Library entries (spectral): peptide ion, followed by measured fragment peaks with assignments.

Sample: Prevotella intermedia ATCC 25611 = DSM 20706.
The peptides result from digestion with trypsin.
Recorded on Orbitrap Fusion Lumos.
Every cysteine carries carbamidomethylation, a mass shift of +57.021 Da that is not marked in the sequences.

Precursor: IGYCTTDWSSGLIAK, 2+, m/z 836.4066
129.102 (6.4) [y1-18]
130.086 (4.7) [y1-17]
133.043 (21.4) [immonium C(cam)]
136.076 (100.0) [immonium Y]
147.113 (14.7) [y1]
159.092 (3.2) [immonium W]
171.076 (4.7)
171.113 (11.2) [b2]
181.097 (16.9)
193.097 (10.8) [GY-28 internal]
200.140 (3.8) [y2-18]
218.150 (34.9) [y2]
221.092 (6.8) [GY internal]
234.091 (5.7) [CT-28 internal]
244.076 (3.8) [CT-18 internal]
262.086 (8.2) [CT internal]
289.155 (5.6)
290.114 (3.9)
296.107 (3.7) [YC-28 internal]
307.075 (4.4)
324.102 (14.2) [YC internal]
331.235 (19.9) [y3]
334.140 (3.4)
334.177 (22.4) [b3]
345.123 (4.1)
345.177 (5.3) [SSGL internal]
351.203 (9.0)
373.151 (5.1)
381.124 (12.8) [GYC internal]
391.162 (5.2)
403.198 (3.4)
444.319 (6.9) [y4]
458.262 (4.6)
466.213 (6.7) [a4]
478.161 (9.9) [CTTD internal]
494.208 (7.3) [b4]
501.341 (14.6) [y5]
588.373 (25.0) [y6]
615.313 (3.2)
644.340 (4.0)
646.286 (5.4)
649.259 (4.5)
667.269 (14.1)
669.823 (4.4) [y12^2]
675.405 (45.1) [y7]
747.332 (6.0)
766.337 (9.3)
811.330 (6.4) [b7]
830.374 (4.1)
848.382 (5.4)
861.484 (47.1) [y8]
961.466 (3.4)
976.511 (38.6) [y9]
1008.410 (4.2)
1059.543 (3.6) [y10-18]
1077.558 (63.9) [y10]
1142.588 (3.5)
1160.596 (4.6) [y11-18]
1178.606 (74.1) [y11]
1228.493 (3.4) [b11]
1229.622 (5.4)
1321.615 (5.2) [y12-17]
1338.636 (28.7) [y12]
1558.718 (13.1) [y14]
Estimated probability: 0.99

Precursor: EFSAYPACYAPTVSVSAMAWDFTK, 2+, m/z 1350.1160
120.081 (11.0) [immonium F]
136.076 (28.9) [immonium Y]
159.092 (16.7) [immonium W]
175.120 (19.0)
178.247 (28.4)
216.099 (24.8)
240.099 (8.7)
244.094 (8.5)
249.124 (10.8) [a2]
258.109 (13.9)
277.120 (10.7) [b2]
293.115 (12.8)
328.131 (19.3)
329.129 (48.5) [PAC internal]
329.194 (47.4)
346.141 (29.9) [b3-18]
364.152 (13.8) [b3]
395.139 (10.0) [ACY internal]
395.230 (9.6) [y3]
399.168 (24.1)
401.183 (21.9)
402.180 (18.9)
417.178 (34.7) [b4-18]
421.174 (9.4)
435.189 (11.2) [b4]
458.242 (8.8)
464.195 (11.9)
492.194 (21.9) [YPAC internal]
504.257 (11.0)
510.258 (17.0) [y4]
535.232 (23.4)
553.232 (8.4)
563.230 (38.1) [PACYA internal]
580.241 (15.0) [b5-18]
598.249 (11.3) [b5]
696.339 (21.6) [y5]
767.375 (30.5) [y6]
768.388 (14.9)
898.414 (15.7) [y7]
969.451 (16.2) [y8]
1004.519 (49.7)
1039.521 (29.1)
1055.501 (10.3)
1056.487 (53.3) [y9]
1067.504 (18.3)
1099.512 (12.3)
1119.545 (25.1)
1125.605 (9.4)
1145.527 (13.0)
1155.549 (9.8) [y10]
1242.585 (43.5) [y11]
1282.609 (49.0)
1341.654 (12.7) [y12]
1381.678 (34.4)
1471.711 (65.7)
1494.763 (27.6)
1521.741 (11.3) [y14-18]
1539.754 (100.0) [y14]
1595.806 (21.0)
1610.789 (30.3) [y15]
1708.891 (11.6)
1709.791 (22.7)
1757.788 (18.6)
1773.805 (21.3)
Estimated probability: 0.99

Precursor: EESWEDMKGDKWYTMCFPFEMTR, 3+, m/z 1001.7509
120.081 (6.3) [immonium F]
129.102 (18.0)
130.065 (8.7)
136.076 (9.1) [immonium Y]
159.092 (44.9) [immonium W]
175.119 (13.0) [y1]
178.246 (11.2)
187.087 (5.4)
195.076 (6.5)
201.123 (7.3)
213.087 (9.5)
217.133 (5.1)
228.113 (4.8)
231.098 (22.6) [a2]
233.095 (4.5) [TM internal]
241.082 (15.6) [b2-18]
246.124 (13.8) [SW-28 internal]
259.093 (18.0) [b2]
274.119 (22.5) [SW internal]
280.112 (5.5)
283.141 (4.3)
301.151 (5.3) [KGD internal]
310.103 (6.2)
316.129 (5.3) [WE internal]
322.155 (5.1)
328.114 (19.4) [b3-18]
346.125 (11.9) [b3]
374.171 (8.1) [PFE internal]
390.690 (4.8) [y6^2]
407.208 (8.8) [y3]
429.246 (7.7) [KGDK internal]
431.157 (6.7) [WED internal]
486.199 (15.1)
487.232 (4.6) [GDKW internal]
496.184 (7.6)
505.212 (4.3) [PFEM internal]
514.194 (8.1) [b4-18]
518.189 (7.5) [SWED internal]
536.250 (7.7) [y4]
675.317 (4.2)
683.319 (13.4) [y5]
758.266 (5.2) [b6-18]
763.346 (11.6) [y6-17]
779.395 (5.2)
780.372 (100.0) [y6]
910.421 (6.1) [y7-17]
927.440 (45.8) [y7]
972.425 (4.8)
1049.480 (4.3)
1049.980 (7.0)
1070.449 (5.3) [y8-17]
1087.471 (58.4) [y8]
1114.497 (5.2) [y17^2]
1207.459 (4.2) [b10]
1218.512 (42.2) [y9]
1236.533 (8.0) [y19^2]
1276.547 (4.6)
1319.558 (50.4) [y10]
1374.577 (6.2)
1482.621 (27.3) [y11]
1483.625 (28.8) [y11 isotope]
1668.705 (9.6) [y12]
1797.779 (4.8)
1969.865 (5.2)
Estimated probability: 0.99